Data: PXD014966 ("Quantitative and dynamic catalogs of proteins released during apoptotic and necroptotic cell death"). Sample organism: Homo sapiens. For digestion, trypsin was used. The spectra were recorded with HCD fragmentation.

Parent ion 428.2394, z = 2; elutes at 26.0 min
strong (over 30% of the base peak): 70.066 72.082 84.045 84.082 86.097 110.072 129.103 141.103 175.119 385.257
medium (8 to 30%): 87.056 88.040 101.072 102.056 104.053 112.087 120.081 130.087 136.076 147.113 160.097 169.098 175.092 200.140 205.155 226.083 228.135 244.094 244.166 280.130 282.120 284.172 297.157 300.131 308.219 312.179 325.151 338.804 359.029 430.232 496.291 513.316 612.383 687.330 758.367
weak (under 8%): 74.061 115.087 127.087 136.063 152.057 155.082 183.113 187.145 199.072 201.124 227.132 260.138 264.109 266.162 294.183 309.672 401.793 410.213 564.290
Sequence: ENVQPLR
Match confidence: 98%
Molecular formula: C36H62N12O12
Monoisotopic mass: 854.4610 Da
Mass error: +3.8 ppm
Share of listed intensity explained: 48%
Backbone bonds with an ion: 4 of 6
Residues the ladder does not order: E1-N2, P5-L6
Peak assignments:
70.066: immonium P
72.082: immonium V
84.045: immonium E-H2O
86.097: immonium L/I
87.056: immonium N
101.072: immonium Q
102.056: a1
112.087: immonium R-NH3
175.119: y1
200.140: internal-VQ-CO
226.083: b2-H2O
228.135: internal-VQ
244.094: b2
325.151: b3-H2O
385.257: y3
496.291: y4-NH3
513.316: y4
612.383: y5